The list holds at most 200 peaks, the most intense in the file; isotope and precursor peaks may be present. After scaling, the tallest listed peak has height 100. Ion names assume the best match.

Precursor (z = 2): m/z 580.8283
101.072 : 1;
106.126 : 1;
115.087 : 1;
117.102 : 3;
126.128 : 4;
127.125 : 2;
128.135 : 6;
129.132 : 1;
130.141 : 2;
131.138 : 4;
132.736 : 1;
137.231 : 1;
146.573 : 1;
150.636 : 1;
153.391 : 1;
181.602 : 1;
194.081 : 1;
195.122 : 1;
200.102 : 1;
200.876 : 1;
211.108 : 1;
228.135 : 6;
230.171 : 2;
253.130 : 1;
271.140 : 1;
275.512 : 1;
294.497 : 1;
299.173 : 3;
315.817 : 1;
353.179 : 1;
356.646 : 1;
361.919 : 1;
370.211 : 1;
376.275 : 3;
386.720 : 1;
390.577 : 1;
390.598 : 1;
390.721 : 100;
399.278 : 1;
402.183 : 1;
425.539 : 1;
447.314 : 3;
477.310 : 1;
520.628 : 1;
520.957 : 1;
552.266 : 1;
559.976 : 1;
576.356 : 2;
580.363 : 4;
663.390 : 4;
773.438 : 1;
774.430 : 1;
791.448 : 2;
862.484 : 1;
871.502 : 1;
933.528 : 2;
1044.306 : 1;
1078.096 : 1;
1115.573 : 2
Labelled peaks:
376.275,y1 +K(tmt)
447.314,y2 +A
576.356,y3 +E
663.390,y4 +S
791.448,y5 +Q
862.484,y6 +A
933.528,y7 +A
228.135,b2 +VQ
299.173,b3 +A
370.211,b4 +A
773.438,y5-H2O
211.108,b2-NH3
353.179,b4-NH3
271.140,QAA internal
101.072,imm Q
230.171,tag ion
126.128,tag reporter
127.125,tag reporter
128.135,tag reporter
129.132,tag reporter
130.141,tag reporter
131.138,tag reporter
Sequences that fit:
  VQAAQSEAK(tmt) [confident]
Elemental formula: C46[13C]4H86N13[15N]O17
Calculated mass: 1159.6400 Da
Precursor mass error: +1.8 ppm
Explained intensity: 30%
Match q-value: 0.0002
Protein: MICOS complex subunit Mic60 (Immt, Q8CAQ8)
Taxon: Mus musculus

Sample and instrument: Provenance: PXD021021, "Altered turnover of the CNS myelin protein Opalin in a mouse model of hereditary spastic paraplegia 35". Species: Mus musculus. Recorded for this sample: material: brain myelin; mixed conditions: wild type and FA2H knockout at 6, 13 and 17 months. Proteolysis: trypsin. The data come from LTQ Orbitrap Velos. Multiply charged fragments may be listed at their singly charged m/z, since the data were charge-deconvoluted.